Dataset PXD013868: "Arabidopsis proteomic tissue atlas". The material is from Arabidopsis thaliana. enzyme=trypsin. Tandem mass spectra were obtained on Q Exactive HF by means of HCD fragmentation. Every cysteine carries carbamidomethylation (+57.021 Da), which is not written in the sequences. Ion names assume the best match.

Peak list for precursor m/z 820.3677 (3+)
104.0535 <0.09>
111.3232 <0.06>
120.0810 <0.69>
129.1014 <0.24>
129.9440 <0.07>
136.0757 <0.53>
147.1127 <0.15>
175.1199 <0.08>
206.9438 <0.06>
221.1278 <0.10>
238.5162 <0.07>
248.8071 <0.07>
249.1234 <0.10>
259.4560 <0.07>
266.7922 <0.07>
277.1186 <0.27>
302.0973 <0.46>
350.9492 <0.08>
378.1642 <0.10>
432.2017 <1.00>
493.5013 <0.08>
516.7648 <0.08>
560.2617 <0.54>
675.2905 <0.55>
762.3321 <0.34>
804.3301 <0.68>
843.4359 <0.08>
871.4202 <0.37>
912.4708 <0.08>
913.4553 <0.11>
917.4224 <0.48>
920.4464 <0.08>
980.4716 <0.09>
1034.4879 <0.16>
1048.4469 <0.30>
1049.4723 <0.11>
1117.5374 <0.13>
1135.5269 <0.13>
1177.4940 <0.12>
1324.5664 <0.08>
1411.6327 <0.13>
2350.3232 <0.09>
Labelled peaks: 175.1199 y1 +R, 432.2017 y3 +PC, 560.2617 y4 +Q, 675.2905 y5 +D, 804.3301 y6 +E, 917.4224 y7 +L, 1048.4469 y8 +M, 1177.4940 y9 +E, 1324.5664 y10 +F, 871.4202 b8, 1034.4879 b9 +Y, 1135.5269 b10 +T, 1411.6327 b12 +FE, 378.1642 b7-NH3++, 1117.5374 b10-H2O, 843.4359 a8, 221.1278 int(TF-CO), 249.1234 int(TF), 277.1186 int(FE), 104.0535 Imm-M, 120.0810 Imm-F, 136.0757 Imm-Y
Putative peptide: GDRIENSVYTFEMLEDQPCR
ID confidence: secure, 99%
Molecular formula: C103H159N29O37S2 | Theoretical neutral mass: 2458.0893 Da | Cleavages seen: 11 of 19 | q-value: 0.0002 | Observed mass: 2458.081 Da | Residues whose order the peaks leave open: G1-V8, P18-C19